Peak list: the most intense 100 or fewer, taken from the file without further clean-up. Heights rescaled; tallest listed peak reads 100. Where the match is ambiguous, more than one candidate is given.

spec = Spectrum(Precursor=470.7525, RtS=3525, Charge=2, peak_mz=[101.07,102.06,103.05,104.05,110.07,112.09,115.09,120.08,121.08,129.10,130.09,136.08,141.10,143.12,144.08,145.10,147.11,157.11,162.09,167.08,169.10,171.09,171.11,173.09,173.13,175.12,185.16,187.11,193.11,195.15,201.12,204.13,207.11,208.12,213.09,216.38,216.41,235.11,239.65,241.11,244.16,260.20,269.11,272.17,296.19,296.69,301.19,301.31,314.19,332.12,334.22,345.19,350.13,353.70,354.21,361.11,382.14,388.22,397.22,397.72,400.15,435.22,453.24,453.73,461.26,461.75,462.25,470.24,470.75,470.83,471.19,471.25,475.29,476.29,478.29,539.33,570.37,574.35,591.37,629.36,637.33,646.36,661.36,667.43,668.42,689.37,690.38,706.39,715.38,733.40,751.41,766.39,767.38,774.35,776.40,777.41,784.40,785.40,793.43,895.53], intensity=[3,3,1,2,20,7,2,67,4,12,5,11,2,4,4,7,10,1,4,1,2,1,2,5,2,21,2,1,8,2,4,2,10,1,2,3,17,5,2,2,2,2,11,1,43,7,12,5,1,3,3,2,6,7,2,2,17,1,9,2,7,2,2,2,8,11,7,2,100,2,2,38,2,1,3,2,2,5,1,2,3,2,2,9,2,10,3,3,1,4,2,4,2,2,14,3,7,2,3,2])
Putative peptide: FSDIFRR
P(correct): 0.98
Competing matches: none close
Mods: none
Molecular formula: C43H65N13O11
Monoisotopic mass: 939.4926 Da
Mass error: -2.3 ppm
Cleavages seen: 5 of 6
Protein match: Vesicle-fusing ATPase (Nsf, P46460)
Residues: 227-233
Measured neutral mass: 939.490 Da
Cleavage: one end was not made by the enzyme
Fragment annotation:
112.09,imm R-NH3
120.08,imm F
121.08,imm F 13C
157.11,y1-H2O
175.12,y1
207.11,a2
208.12,a2 13C
235.11,b2
296.19,y4^2
296.69,y4^2 13C
314.19,y2-NH3
332.12,b3-H2O
345.19,y5-NH3^2
350.13,b3
353.70,y5^2
354.21,y5^2 13C
388.22,y6-H2O^2
397.22,y6^2
397.72,y6^2 13C
461.26,y3-NH3
461.75,precursor-H2O^2
462.25,precursor-H2O^2 13C
470.75,precursor^2
471.25,precursor^2 13C
478.29,y3
574.35,y4-NH3
591.37,y4
689.37,y5-NH3
690.38,y5-NH3 13C
706.39,y5
766.39,b6
776.40,y6-NH3
777.41,y6-NH3 13C
793.43,y6

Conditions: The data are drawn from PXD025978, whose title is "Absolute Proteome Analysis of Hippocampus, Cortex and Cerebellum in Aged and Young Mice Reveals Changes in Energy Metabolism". The biological source of the sample is Mus musculus. Recorded for this sample: strain: C57BL/10J; extract: SDS lysate, MED FASP LysC and trypsin digest. Enzyme used for proteolysis: trypsin. Instrument: Q Exactive HF (fragmentation by HCD).